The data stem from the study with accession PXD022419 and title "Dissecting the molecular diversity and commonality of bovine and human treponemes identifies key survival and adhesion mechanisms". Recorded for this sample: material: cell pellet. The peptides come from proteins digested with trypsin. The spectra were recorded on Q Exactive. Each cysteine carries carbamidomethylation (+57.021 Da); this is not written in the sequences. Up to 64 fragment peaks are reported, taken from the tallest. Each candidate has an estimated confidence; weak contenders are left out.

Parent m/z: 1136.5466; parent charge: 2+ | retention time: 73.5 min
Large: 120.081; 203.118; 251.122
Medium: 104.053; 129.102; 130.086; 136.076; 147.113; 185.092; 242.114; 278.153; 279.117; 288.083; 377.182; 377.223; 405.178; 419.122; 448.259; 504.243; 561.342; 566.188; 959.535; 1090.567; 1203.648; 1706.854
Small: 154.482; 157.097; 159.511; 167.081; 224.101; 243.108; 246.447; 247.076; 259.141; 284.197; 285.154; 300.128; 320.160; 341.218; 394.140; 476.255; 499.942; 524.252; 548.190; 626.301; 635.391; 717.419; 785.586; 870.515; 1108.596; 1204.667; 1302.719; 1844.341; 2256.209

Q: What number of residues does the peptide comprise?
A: 21 residues in total.

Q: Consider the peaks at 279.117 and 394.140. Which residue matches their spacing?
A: Taking the difference yields 115.023, in agreement with aspartate (D), residue mass 115.027.

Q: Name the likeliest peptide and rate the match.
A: FMDGDPSGYVLMNQGVIAVMK, 99%

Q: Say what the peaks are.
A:
* 147.113 = y1
* 278.153 = y2
* 377.223 = y3
* 448.259 = y4
* 561.342 = y5
* 717.419 = y7
* 959.535 = y9
* 1090.567 = y10
* 1203.648 = y11
* 1302.719 = y12
* 279.117 = b2
* 394.140 = b3
* 566.188 = b5
* 129.102 = y1-18
* 130.086 = y1-17
* 548.190 = b5-18
* 251.122 = a2
* 157.097 = GV internal
* 167.081 = PS-18 internal
* 185.092 = PS internal
* 224.101 = PSG-18 internal
* 242.114 = PSG internal
* 243.108 = NQ internal
* 247.076 = MD internal
* 284.197 = VIA internal
* 285.154 = QGV internal
* 288.083 = DGD internal
* 300.128 = NQG internal
* 320.160 = GYV internal
* 341.218 = GVIA internal
* 405.178 = PSGY internal
* 419.122 = MDGD internal
* 504.243 = PSGYV internal
* 104.053 = immonium M
* 120.081 = immonium F
* 136.076 = immonium Y

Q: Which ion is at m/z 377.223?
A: The peak at m/z 377.223 belongs to y3, i.e. the last 3 residues (VMK), charge 1+.